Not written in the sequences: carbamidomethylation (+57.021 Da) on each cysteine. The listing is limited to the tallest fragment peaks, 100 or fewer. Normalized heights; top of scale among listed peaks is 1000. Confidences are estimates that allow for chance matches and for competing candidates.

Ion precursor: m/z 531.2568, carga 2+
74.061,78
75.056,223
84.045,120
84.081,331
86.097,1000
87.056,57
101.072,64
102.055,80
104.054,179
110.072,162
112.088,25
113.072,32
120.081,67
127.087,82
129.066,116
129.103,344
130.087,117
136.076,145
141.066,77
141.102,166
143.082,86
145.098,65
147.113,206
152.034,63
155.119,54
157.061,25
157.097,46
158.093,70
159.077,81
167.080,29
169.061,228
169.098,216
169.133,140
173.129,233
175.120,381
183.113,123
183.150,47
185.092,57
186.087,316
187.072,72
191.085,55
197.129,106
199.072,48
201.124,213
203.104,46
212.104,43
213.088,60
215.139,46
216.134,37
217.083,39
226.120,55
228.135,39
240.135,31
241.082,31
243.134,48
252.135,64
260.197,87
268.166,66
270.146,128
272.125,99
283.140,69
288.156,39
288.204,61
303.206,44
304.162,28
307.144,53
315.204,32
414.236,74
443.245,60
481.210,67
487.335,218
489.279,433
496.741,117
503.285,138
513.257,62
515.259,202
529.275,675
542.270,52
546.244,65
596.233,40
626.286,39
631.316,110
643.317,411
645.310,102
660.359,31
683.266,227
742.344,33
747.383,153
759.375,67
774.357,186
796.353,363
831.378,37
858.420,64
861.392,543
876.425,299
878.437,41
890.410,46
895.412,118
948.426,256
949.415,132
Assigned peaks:
mz,ion
175.120,y1
304.162,y2
529.275,y4
643.317,y5
774.357,y6
861.392,y7
948.426,y8
201.124,b2
288.156,b3
158.093,y1-NH3
626.286,y5-NH3
183.113,b2-H2O
270.146,b3-H2O
173.129,a2
84.045,immonium E-H2O
86.097,immonium L/I
87.056,immonium N
101.072,immonium Q
102.055,immonium E
104.054,immonium M
112.088,immonium R-NH3
Top candidate: LSSMNPQER [very high, 99%]
PTMs: none | Calculated mass: 1060.4971 Da | Precursor error: +1.8 ppm | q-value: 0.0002 | Protein: Transcriptional regulator MraZ (mraZ, A0A144EBR5) | Neutral mass: 1060.499 Da | Residues whose order the peaks leave open: P6-Q7

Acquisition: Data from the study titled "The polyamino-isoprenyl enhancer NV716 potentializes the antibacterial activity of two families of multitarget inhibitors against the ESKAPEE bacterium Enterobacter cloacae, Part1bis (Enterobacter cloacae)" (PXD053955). Source organism: Enterobacter cloacae. Conditions of this sample: strain: ATCC 23355; material: cell lysate; extract: streptavidin enrichment of click-labelled proteins. The proteins were cleaved with trypsin. Tandem mass spectra were obtained on Q Exactive Plus. The peak lists were processed by MaxQuant, which moves fragments of known charge to their 1+ m/z.